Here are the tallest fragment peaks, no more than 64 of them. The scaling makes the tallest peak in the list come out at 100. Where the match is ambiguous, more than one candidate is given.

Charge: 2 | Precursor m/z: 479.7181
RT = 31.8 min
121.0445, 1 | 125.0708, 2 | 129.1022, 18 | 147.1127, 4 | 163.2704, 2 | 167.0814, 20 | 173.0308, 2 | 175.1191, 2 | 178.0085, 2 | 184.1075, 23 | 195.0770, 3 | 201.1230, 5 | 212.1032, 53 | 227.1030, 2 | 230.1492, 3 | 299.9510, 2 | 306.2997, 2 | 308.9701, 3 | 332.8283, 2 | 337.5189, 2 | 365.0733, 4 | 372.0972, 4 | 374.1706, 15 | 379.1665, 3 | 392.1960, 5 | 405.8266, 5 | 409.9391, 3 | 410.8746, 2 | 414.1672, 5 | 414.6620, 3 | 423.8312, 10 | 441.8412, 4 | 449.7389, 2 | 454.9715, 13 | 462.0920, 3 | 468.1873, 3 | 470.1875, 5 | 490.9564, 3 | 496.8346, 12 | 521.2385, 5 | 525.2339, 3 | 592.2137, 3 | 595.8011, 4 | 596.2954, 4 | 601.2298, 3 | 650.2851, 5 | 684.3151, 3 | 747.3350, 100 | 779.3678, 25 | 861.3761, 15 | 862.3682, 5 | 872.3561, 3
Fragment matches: y(6)+ = 747.3350, b(2)+ = 212.1032, a(2)+ = 184.1075, y(1)-H2O+ = 129.1022, y(6)++ = 374.1706, y(7)+ = 861.3761, y(3)+ = 392.1960, y(4)+ = 521.2385, y(5)+ = 650.2851, NPEE internal = 470.1875, y(1)+ = 147.1127, PEENM internal = 601.2298, b(2)-NH3+ = 195.0770, PE internal = 227.1030
Interpretation: PNPEENMK, probability 99%
Chemical formula: C39H63N11O15S
Mass error: -1.0 ppm
Bonds covered: 6 of 7
Species: Homo sapiens

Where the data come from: The specimen is from Homo sapiens. How were the ions fragmented? By HCD.